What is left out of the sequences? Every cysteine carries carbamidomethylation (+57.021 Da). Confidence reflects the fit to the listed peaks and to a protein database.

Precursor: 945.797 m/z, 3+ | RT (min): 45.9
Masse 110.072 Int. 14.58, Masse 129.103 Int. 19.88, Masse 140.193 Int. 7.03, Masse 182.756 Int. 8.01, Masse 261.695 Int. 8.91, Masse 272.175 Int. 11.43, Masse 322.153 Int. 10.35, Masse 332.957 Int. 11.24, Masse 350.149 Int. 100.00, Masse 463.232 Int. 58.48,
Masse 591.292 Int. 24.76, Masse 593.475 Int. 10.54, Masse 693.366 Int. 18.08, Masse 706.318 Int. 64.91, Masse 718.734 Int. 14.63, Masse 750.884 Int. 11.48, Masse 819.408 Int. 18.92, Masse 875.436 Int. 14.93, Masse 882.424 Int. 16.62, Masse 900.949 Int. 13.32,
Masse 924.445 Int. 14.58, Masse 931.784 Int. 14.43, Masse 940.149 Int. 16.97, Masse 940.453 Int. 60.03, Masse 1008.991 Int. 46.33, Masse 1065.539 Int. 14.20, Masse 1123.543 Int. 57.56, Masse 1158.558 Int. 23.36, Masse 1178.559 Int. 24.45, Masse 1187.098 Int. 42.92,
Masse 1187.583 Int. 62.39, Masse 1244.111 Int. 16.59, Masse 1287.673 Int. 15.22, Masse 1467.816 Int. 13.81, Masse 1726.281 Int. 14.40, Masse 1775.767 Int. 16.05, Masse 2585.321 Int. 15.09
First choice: [Gln->pyro-Glu]-QTHLQDLSEATQDVKEENHYLTPR
Match confidence: probable
Mods: cyclisation to pyroglutamate on the N-terminus
Share of listed intensity explained: 54%
Organism: Homo sapiens
Measured neutral mass: 2834.369 Da
Order taken from the database: Q1-H3, S8-E9, A10-Q12, V14-K15, E16-T22, P23-R24
Annotation: imm H 110.072; y2 272.175; a3 322.153; b3 350.149; b4 463.232; b5 591.292; y11(2+) 693.366; b6 706.318; y12(2+) 750.884; b7 819.408; y15(2+) 900.949; y17(2+) 1008.991; y18(2+) 1065.539; y9 1158.558; y20-NH3(2+) 1178.559; y20(2+) 1187.098

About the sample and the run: The sample originates from Homo sapiens. The proteins had been digested by trypsin. Fragmentation used: HCD.